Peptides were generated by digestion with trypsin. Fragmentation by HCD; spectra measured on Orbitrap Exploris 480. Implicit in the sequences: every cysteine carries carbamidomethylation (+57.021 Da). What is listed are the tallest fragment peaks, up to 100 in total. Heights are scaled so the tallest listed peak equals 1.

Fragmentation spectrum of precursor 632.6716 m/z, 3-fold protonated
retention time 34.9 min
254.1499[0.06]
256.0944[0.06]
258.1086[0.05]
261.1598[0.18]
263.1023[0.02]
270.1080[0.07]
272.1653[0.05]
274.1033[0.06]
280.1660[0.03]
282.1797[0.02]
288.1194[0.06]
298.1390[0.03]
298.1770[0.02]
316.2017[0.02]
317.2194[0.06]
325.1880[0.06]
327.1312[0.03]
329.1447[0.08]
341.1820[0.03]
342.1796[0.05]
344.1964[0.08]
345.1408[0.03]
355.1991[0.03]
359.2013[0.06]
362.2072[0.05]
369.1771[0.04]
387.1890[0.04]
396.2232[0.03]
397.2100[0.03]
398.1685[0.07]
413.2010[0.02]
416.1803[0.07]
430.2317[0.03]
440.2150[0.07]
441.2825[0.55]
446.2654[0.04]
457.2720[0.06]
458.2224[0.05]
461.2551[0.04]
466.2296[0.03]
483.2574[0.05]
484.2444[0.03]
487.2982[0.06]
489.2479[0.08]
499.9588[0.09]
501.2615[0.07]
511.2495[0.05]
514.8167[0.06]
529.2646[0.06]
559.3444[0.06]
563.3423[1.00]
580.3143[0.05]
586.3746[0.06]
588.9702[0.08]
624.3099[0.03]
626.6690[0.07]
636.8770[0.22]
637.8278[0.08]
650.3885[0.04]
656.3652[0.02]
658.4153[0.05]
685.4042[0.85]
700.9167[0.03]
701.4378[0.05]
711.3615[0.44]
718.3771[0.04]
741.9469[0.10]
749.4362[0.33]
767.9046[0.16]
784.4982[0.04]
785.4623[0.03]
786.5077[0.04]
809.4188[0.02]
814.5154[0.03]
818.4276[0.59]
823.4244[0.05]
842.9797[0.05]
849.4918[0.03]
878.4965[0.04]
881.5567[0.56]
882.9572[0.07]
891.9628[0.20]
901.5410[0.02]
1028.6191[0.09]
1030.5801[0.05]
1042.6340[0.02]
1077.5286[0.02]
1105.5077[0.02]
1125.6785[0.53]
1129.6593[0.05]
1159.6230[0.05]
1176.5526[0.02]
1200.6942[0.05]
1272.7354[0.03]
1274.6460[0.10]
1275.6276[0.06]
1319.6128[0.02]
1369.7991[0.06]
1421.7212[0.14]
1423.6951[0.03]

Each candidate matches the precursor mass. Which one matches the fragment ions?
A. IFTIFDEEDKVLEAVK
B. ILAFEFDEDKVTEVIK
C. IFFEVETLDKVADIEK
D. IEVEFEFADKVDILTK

Which one? A, IFTIFDEEDKVLEAVK.

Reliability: 99%
Assigned peaks:
261.1598  b2
317.2194  y3
344.1964  b3-H2O
362.2072  b3
446.2654  y4
559.3444  y5
580.3143  y10^2
626.6690  precursor-H2O^3
637.8278  y11^2
658.4153  y6
711.3615  y12^2
767.9046  y13^2
786.5077  y7
809.4188  y14-H2O^2
818.4276  y14^2
882.9572  y15-H2O^2
891.9628  y15^2
901.5410  y8
1030.5801  y9
1159.6230  y10
1274.6460  y11
1421.7212  y12